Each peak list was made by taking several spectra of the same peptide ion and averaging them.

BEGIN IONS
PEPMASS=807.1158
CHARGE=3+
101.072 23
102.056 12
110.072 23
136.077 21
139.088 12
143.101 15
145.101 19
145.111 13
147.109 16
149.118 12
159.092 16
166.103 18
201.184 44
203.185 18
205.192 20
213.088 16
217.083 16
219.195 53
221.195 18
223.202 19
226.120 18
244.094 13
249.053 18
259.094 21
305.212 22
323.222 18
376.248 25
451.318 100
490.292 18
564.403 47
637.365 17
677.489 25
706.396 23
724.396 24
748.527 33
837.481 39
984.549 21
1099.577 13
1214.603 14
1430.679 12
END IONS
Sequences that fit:
  [iTRAQ8plex]-ANFSLFDDTDQLALLK[iTRAQ8plex] (secure)
Mods: an iTRAQ 8-plex tag on the N-terminus and an iTRAQ 8-plex tag on K16
Monoisotopic mass: 2418.3256 Da
From protein: ATP-dependent DNA helicase Rep (rep, P09980)
Position in protein: 103-118
Organism: Escherichia coli
Order not fixed by the main ion series: T9-D10, Q11-L12
Peak identities:
- imm. Q, 101.072
- DT internal, 217.083
- DQ internal, 244.094
- intact tag, 305.212
- b1, 376.248
- y1, 451.318
- b2, 490.292
- y2, 564.403
- b3, 637.365
- y3, 677.489
- b4, 724.396
- y4, 748.527
- b5, 837.481
- b6, 984.549
- b7, 1099.577
- b8, 1214.603
- b10, 1430.679

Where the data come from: Biological source: Escherichia coli. MS2 fragmentation method: HCD.